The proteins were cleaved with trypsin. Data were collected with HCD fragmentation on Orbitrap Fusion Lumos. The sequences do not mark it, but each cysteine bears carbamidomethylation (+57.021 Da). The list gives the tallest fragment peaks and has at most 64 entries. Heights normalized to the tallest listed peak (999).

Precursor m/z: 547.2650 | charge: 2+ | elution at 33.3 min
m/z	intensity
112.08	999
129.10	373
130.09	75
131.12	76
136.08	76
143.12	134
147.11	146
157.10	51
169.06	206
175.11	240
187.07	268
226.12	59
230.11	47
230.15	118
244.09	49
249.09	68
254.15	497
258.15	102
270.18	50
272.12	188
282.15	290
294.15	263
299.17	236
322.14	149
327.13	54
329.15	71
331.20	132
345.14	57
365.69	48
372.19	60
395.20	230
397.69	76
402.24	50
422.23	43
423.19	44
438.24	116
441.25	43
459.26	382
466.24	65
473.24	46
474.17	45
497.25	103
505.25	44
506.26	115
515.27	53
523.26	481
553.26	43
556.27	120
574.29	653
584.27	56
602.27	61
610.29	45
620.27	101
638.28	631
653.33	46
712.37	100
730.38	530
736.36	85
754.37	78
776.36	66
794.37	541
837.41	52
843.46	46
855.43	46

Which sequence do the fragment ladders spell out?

The precursor, m/z 547.2650 with charge state 2+, has neutral mass 1092.515 Da.

y ions, from the C-terminus, starting at water plus a proton (19.018):
y1 147.11: +128.09 = K
y2 294.15: +147.04 = M(+15.99)
y3 395.20: +101.05 = T
y4 466.24: +71.04 = A
y5 523.26: +57.02 = G
y6 638.28: +115.02 = D
y? 794.37: +156.09 = a mass that would fit R, or G + V
From the last y ion to the whole peptide (MH+): 299.15 = a mass that would fit L/I + W

The steps fix (299.15 Da)(156.09 Da)DGATM[Oxidation]K, where a mass stands for residues that they leave open.

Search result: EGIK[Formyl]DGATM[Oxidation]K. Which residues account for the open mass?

EGI weighs 299.148, for the gap of 299.15.
K[Formyl] weighs 156.090, for the gap of 156.09.
Whole peptide: calculated 1092.512 Da, measured 1092.515.

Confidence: probable, 90%
Annotated peaks: y6-64 = 574.29, y6 = 638.28, y7 = 794.37, y7-64 = 730.38, y5 = 523.26, y5-64 = 459.26, y1-18 = 129.10, b3-18 = 282.15, b2 = 187.07, y2 = 294.15, y3 = 395.20, b2-18 = 169.06, y1 = 147.11, y3-64 = 331.20, y2-64 = 230.15, b4-18 = 438.24, y6-18 = 620.27, y7(2+) = 397.69, y1-17 = 130.09, internal K[Formyl]DG = 329.15, y7-18 = 776.36, y4 = 466.24, internal DGAT = 345.14, precursor-64(2+) = 515.27, y4-64 = 402.24, internal DGA = 244.09, y7-64(2+) = 365.69, internal GAT = 230.11, y8-64 = 843.46, b6-18 = 610.29, y5-18 = 505.25, b5-18 = 553.26